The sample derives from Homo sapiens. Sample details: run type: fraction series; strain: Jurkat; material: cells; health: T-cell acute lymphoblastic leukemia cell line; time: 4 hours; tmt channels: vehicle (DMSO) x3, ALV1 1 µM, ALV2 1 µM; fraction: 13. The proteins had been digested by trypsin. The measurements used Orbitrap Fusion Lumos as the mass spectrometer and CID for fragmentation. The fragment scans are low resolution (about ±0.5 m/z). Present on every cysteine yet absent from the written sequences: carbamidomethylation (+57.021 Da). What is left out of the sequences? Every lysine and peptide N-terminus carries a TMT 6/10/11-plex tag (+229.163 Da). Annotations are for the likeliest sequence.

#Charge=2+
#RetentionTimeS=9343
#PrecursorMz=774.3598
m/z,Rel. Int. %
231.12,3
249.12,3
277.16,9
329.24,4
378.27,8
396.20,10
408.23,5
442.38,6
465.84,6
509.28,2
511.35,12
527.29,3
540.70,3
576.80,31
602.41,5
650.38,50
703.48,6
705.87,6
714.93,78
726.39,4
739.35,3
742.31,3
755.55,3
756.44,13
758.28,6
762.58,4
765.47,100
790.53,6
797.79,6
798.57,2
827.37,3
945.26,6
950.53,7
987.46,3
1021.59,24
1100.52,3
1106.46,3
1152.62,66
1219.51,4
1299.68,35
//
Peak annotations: 249.12 -> y2 +ET | 396.20 -> y3 +F | 527.29 -> y4 +M | 758.28 -> y6 +CA | 1106.46 -> y9 +CTS | 1219.51 -> y10 +L | 329.24 -> b1 +V | 442.38 -> b2 +L | 602.41 -> b3 +C | 703.48 -> b4 +T | 790.53 -> b5 +S | 950.53 -> b6 +C | 1021.59 -> b7 +A | 1152.62 -> b8 +M | 1299.68 -> b9 +F | 231.12 -> y2-H2O | 378.27 -> y3-H2O | 509.28 -> y4-H2O | 827.37 -> y7-H2O | 762.58 -> a5 | 765.47 -> prec-H2O++
Rank 1: VLCTSCAMFET (confidence 0.99)
Elemental formula: C62[13C]4H107N14[15N]O21S3 | Explained intensity: 56% | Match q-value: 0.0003 | Source protein: Apoptosis regulatory protein Siva (SIVA1, O15304) | Organism: Homo sapiens | Neutral mass: 1546.705 Da | Order not fixed by the main ion series: E10-T11